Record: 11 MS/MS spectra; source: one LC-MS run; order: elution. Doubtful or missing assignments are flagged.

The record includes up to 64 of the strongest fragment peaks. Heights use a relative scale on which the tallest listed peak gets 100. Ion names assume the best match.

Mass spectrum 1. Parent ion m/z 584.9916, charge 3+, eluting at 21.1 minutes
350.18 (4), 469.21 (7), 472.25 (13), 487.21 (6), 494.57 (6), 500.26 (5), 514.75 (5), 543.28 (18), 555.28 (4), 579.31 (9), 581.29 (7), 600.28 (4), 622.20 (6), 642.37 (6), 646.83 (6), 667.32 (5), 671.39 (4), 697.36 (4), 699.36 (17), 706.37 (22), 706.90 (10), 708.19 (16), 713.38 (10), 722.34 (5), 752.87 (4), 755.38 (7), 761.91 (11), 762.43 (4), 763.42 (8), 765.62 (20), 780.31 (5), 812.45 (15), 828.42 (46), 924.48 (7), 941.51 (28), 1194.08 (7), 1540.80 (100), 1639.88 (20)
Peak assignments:
472.25 → y(4)
543.28 → y(5)
579.31 → p-NH3(3+)
642.37 → y(6)
699.36 → y(13)(2+)
713.38 → b(6)
761.91 → y(14)-H2O(2+)
812.45 → b(7)
828.42 → y(8)
924.48 → y(9)-NH3
941.51 → y(9)
1540.80 → y(14)
1639.88 → y(15)
First choice: LVE[+14.0157]TQQVIDAVATHSK
How sure: 0.80

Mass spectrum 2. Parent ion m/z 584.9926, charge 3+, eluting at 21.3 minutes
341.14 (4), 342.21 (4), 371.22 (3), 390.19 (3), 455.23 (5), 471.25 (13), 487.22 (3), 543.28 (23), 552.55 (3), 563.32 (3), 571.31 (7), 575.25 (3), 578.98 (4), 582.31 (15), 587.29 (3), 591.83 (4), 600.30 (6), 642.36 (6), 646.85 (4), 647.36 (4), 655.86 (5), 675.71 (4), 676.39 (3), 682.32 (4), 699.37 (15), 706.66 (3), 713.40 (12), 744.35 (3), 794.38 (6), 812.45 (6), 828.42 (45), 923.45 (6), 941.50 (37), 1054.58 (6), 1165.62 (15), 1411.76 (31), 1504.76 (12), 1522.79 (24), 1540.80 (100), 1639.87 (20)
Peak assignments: -
First choice: no reliable match

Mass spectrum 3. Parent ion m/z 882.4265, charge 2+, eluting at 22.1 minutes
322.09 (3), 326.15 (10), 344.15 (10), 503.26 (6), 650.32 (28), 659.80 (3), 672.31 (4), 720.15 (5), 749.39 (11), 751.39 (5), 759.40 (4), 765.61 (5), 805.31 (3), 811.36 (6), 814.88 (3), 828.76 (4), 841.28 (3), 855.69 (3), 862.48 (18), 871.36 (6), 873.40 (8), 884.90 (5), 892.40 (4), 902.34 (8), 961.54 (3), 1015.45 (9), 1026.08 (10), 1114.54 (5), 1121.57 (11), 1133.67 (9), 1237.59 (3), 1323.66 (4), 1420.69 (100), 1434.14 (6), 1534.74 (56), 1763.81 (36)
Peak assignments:
326.15 → b(3)-H2O
344.15 → b(3)
503.26 → y(4)
650.32 → y(5)
749.39 → y(6)
862.48 → y(7)
873.40 → p-H2O(2+)
961.54 → y(8)
1015.45 → b(9)
1114.54 → b(10)
1121.57 → y(9)
1323.66 → y(11)
1420.69 → y(12)
1534.74 → y(13)
First choice: [+57.0215]-ATNPSDC[+57.0215]VLVFNDVR
How sure: 0.70

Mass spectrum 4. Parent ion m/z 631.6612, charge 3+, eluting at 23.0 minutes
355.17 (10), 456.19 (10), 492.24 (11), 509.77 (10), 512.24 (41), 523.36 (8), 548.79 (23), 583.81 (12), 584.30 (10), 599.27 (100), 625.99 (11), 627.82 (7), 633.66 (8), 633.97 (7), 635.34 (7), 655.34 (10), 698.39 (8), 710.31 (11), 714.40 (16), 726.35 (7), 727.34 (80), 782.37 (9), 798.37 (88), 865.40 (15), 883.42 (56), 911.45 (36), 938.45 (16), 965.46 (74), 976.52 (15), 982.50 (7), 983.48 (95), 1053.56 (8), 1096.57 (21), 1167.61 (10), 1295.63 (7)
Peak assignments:
355.17 → b(6)(2+)
548.79 → y(9)(2+)
726.35 → y(5)
1096.57 → y(9)
1295.63 → b(12)
First choice: GNKFFDSVTGLEFRM[+15.9949]K as its M+1 isotope
How sure: 0.25
Lower-ranked matches: RASMAHVGQAPGSPSRQR 0.10; GN[+0.9840]KFFDSVTGLEFRM[+15.9949]K 0.05

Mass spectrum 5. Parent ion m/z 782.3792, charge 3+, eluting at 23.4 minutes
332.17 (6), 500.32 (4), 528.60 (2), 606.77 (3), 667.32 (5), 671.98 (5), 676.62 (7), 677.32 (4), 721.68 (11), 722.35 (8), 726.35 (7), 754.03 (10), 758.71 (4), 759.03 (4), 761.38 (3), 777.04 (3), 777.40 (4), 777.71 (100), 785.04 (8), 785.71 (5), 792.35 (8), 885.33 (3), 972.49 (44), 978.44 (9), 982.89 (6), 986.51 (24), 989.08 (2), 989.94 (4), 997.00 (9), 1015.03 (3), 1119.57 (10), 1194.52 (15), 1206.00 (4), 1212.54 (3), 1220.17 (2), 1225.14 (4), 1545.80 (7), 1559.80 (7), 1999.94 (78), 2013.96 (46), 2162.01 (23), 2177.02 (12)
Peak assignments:
332.17 → b(3)
500.32 → y(4)
726.35 → y(17)(3+)
792.35 → b(7)
978.44 → b(8)
986.51 → y(8)
1194.52 → b(10)-H2O
1212.54 → b(10)
2013.96 → y(16)
2177.02 → y(17)
First choice: APYPEAYWFSFPNTC[+71.0371]PQKK
How sure: 0.35

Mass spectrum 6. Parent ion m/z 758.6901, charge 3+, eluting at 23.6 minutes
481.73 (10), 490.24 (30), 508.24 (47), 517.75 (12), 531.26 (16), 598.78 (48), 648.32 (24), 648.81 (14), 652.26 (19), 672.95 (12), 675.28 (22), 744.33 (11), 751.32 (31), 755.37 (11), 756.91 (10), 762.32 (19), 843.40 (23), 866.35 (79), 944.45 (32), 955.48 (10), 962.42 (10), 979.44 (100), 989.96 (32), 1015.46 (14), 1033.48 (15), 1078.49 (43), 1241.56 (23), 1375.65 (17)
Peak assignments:
652.26 → y(5)
675.28 → b(7)
744.33 → b(8)-H2O
751.32 → y(6)
762.32 → b(8)
843.40 → b(9)-H2O
866.35 → y(7)
944.45 → b(10)-H2O
962.42 → y(8)-NH3
979.44 → y(8)
1015.46 → b(11)-H2O
1033.48 → b(11)
1078.49 → y(9)
1241.56 → y(10)
First choice: [+57.0215]-VSTDSGASVTAYVLDVC[+57.0215]QGC[+57.0215]K
How sure: 0.30

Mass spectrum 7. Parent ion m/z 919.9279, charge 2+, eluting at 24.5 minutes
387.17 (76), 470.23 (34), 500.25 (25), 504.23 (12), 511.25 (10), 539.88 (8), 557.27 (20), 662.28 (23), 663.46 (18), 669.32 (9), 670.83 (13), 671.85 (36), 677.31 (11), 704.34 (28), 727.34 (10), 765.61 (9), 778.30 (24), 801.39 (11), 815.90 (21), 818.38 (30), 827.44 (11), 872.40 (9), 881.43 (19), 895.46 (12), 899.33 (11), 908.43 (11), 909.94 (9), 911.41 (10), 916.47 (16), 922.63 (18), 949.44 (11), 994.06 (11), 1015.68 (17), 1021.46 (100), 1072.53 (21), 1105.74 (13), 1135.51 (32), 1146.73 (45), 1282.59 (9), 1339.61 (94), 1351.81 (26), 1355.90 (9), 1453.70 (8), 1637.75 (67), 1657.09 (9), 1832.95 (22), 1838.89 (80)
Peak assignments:
387.17 → b(3)
500.25 → b(4)
511.25 → y(8)(2+)
557.27 → b(5)
662.28 → y(5)
704.34 → b(6)
818.38 → b(7)
911.41 → p-NH3(2+)
1021.46 → y(8)
1135.51 → y(9)
1282.59 → y(10)
1339.61 → y(11)
First choice: AEWLGFNPYVEC[+57.0215]D[+14.0157]PK
How sure: 0.25
Lower-ranked matches: AEWLGFNPYVE[+14.0157]C[+57.0215]DPK 0.15
The fragments leave the site open.

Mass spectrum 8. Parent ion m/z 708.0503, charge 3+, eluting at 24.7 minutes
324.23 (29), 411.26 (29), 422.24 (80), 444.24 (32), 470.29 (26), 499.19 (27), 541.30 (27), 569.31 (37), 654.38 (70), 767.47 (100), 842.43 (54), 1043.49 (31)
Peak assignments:
324.23 → internal PII
411.26 → internal SPII
422.24 → y(4)
444.24 → b(4)
541.30 → b(5)
569.31 → y(5)
654.38 → b(6)
767.47 → b(7)
842.43 → b(17)-NH3(2+)
1043.49 → y(11)
First choice: DIKSPIIIQASN[+0.9840]GGSAFFAGK
How sure: 0.85
Lower-ranked matches: DIKSPIIIQASNGGSAFFAGK as its M+1 isotope 0.05
Deamidation and a 13C precursor both add about 1 Da.

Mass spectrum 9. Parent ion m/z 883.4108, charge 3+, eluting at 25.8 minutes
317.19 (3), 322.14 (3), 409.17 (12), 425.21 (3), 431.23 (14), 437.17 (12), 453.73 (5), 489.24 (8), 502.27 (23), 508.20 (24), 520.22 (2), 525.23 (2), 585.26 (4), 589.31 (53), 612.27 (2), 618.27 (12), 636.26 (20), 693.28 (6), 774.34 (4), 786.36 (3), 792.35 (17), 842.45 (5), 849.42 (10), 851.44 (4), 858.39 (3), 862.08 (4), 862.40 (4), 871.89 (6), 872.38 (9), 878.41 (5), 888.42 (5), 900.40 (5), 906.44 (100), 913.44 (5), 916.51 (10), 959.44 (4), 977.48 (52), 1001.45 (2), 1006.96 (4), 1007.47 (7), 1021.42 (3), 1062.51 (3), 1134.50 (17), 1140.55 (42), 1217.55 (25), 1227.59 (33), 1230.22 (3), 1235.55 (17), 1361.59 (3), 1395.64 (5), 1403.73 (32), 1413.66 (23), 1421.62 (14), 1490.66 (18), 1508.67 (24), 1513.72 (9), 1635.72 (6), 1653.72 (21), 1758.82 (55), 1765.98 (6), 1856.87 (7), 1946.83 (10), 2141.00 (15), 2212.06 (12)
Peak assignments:
317.19 → y(3)
425.21 → y(8)(2+)
431.23 → y(4)
502.27 → y(5)
589.31 → y(6)
849.42 → y(8)
First choice: DTGFAQGVN[+0.9840]DLTWSYAAM[+15.9949]LSANAAR as its M+1 isotope
How sure: 0.25
Lower-ranked matches: DTGFAQGVNDLTWSYAAM[+15.9949]LSANAAR as its M+2 isotope 0.20
Deamidation and a 13C precursor both add about 1 Da.

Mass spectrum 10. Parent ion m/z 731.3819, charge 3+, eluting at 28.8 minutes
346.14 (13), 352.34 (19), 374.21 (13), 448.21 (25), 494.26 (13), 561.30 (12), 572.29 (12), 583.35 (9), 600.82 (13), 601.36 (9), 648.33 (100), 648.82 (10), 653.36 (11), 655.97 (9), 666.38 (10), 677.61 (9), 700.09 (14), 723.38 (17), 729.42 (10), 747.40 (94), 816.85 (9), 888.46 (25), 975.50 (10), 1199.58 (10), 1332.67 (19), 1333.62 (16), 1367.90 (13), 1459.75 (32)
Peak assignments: -
First choice: none found

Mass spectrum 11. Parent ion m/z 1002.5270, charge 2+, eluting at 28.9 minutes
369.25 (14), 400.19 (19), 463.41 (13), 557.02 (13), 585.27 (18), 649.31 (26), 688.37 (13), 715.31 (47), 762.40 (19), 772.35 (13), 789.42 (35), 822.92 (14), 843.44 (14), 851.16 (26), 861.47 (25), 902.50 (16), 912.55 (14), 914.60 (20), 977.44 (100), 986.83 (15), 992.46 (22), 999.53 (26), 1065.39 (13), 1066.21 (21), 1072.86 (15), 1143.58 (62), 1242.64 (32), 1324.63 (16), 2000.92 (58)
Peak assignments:
649.31 → b(6)
762.40 → b(7)
843.44 → b(8)-H2O
861.47 → b(8)
1143.58 → y(10)
1242.64 → y(11)
First choice: FTLTDAIVPFALEGPQER
How sure: 0.60

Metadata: Taxonomy: Pythium sp. PV So7. Sample conditions: strain: Pi-S; material: cell-free culture filtrate; medium: Sabouraud dextrose broth; time: 7 days; treatment: 25 °C (ambient temperature). The proteins underwent trypsin digestion. The mass spectrometer used for acquisition was Bruker Daltonics micrOTOF series.